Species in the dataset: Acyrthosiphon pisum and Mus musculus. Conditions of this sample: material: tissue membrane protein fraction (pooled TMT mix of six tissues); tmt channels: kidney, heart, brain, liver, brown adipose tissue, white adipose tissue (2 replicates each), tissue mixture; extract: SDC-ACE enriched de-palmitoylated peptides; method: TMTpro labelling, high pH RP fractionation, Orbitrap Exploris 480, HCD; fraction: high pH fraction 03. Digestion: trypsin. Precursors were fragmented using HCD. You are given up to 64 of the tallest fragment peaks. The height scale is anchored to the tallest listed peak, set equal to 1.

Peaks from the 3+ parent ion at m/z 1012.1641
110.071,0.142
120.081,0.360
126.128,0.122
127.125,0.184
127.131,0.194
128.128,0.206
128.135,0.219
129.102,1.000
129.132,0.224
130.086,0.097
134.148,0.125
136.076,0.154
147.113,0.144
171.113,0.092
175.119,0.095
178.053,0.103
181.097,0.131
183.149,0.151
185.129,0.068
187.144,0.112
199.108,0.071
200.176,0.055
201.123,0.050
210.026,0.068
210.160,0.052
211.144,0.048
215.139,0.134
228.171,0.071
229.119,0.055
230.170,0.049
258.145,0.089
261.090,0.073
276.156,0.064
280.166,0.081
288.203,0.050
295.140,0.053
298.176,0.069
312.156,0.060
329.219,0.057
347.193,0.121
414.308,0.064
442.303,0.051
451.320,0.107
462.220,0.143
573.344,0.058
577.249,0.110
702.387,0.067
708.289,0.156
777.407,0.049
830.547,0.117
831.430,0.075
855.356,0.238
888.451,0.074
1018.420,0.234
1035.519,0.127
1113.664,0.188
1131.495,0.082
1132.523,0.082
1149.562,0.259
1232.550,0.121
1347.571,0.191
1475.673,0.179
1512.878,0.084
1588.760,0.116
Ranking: {"KVTLMEEGFNPTVIKDTLYFMDDAEK": "99%"}
Modified residues: none
Chemical formula: C136H212N30O44S2
Precursor mass error: -0.3 ppm
Matched intensity: 66%
Backbone bonds with an ion: 22 of 25
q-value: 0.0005
Species: Mus musculus
Observed mass: 3033.470 Da
Residues the ladder does not order: K1-V2, P11-V13
Peaks accounted for: y1 (147.113), y2 (276.156), y3 (347.193), y4 (462.220), y5 (577.249), y6 (708.289), y7 (855.356), y8 (1018.420), y9 (1131.495), y10 (1232.550), y11 (1347.571), y12 (1475.673), y13 (1588.760), b2 (228.171), b3 (329.219), b4 (442.303), b5 (573.344), b6 (702.387), b7 (831.430), b8 (888.451), b9 (1035.519), b10 (1149.562), y1-H2O (129.102), y1-NH3 (130.086), y2-H2O (258.145), b2-H2O (210.160), b2-NH3 (211.144), a2 (200.176), a4 (414.308), internal-PT-CO (171.113), internal-PT-H2O (181.097), internal-TL-CO (187.144), internal-PT (199.108), internal-VT (201.123), internal-TL (215.139), internal-ME (261.090), internal-PTV-H2O (280.166), internal-PTV (298.176), imm(F) (120.081), imm(Y) (136.076)